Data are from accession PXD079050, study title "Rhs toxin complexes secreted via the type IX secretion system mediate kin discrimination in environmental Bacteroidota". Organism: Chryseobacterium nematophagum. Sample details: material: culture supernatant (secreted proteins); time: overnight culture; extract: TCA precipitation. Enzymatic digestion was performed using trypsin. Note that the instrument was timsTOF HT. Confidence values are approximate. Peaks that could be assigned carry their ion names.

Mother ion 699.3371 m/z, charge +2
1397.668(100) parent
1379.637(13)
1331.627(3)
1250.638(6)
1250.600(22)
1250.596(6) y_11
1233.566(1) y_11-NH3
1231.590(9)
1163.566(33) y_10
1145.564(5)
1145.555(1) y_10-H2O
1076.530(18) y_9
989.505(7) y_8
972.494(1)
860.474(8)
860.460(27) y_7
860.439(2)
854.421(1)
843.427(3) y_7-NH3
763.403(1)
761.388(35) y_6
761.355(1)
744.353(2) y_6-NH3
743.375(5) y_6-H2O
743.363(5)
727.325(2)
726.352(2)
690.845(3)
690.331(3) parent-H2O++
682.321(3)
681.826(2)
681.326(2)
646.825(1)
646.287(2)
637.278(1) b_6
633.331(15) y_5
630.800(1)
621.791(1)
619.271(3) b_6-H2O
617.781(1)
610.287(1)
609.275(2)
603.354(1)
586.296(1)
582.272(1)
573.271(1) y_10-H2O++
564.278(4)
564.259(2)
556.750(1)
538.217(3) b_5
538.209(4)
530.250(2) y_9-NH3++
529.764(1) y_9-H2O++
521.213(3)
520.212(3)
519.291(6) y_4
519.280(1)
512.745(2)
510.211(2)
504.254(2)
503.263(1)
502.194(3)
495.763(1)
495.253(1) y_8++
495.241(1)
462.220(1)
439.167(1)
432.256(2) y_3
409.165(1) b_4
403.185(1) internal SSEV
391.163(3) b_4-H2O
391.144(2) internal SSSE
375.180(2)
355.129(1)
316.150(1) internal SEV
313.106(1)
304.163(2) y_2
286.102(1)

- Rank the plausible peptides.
  FSSSEVQNSKER
Chance of being right: 99%
Alternatives: nothing close

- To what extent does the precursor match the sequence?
  The deviation from the calculated m/z of 699.3364 is +1.0 ppm.

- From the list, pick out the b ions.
  b4, b5 and b6.